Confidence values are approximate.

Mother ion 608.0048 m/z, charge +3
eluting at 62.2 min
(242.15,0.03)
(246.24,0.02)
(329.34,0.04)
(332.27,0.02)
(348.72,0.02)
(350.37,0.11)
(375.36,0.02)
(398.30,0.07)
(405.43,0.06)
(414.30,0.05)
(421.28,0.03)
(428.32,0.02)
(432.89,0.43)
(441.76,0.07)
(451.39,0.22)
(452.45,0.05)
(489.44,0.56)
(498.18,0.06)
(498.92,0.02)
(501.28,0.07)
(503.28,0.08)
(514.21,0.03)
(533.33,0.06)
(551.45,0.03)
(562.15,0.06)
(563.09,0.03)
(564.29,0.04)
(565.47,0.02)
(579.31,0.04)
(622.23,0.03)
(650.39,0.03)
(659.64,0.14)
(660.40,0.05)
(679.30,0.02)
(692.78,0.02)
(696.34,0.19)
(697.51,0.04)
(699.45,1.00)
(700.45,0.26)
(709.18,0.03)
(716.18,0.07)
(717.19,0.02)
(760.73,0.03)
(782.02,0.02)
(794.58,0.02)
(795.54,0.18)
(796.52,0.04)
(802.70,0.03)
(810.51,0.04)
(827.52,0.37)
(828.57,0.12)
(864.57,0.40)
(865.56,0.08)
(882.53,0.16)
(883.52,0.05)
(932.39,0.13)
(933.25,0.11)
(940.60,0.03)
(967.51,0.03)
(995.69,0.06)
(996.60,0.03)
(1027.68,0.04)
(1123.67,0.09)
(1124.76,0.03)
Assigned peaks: 246.24 = y2 | 375.36 = y3 | 503.28 = y4 | 699.45 = y6 | 350.37 = y6^2+ | 827.52 = y7 | 414.30 = y7^2+ | 940.60 = y8 | 1027.68 = y9 | 533.33 = b2 | 696.34 = b3 | 795.54 = b4 | 882.53 = b5 | 995.69 = b6 | 1123.67 = b7 | 864.57 = b5-18 | 489.44 = b6-18^2+ | 697.51 = b3 isotope | 700.45 = y6 isotope | 796.52 = b4 isotope | 828.57 = y7 isotope | 865.56 = b5-18 isotope | 883.52 = b5 isotope | 996.60 = b6 isotope | 1124.76 = b7 isotope
Shortlist:
1. (+304.21)-DLYVSIQPVQEAR: 0.99
Molecular formula: C74[13C]7H132N21[15N]O25
Bond coverage: 9 of 12
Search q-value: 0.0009
Neutral mass: 1820.993 Da
Order taken from the database: D1-L2, P8-V9, A12-R13

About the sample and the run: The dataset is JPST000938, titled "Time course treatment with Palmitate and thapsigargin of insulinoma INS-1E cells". Sample: Rattus rattus. Rat INS-1E insulinoma cells were treated with palmitate or thapsigargin over a time course (0, 4, 16, 24 h) in biological duplicate, each set labelled with iTRAQ 8-plex. The study maps the beta-cell proteome response to lipotoxicity and ER stress. The sample: material: INS-1E insulinoma cells; strain: INS-1E. Cleavage enzyme: trypsin. Acquisition: CID on LTQ Orbitrap Velos. Low-resolution MS/MS; allow 0.5 m/z on fragment masses.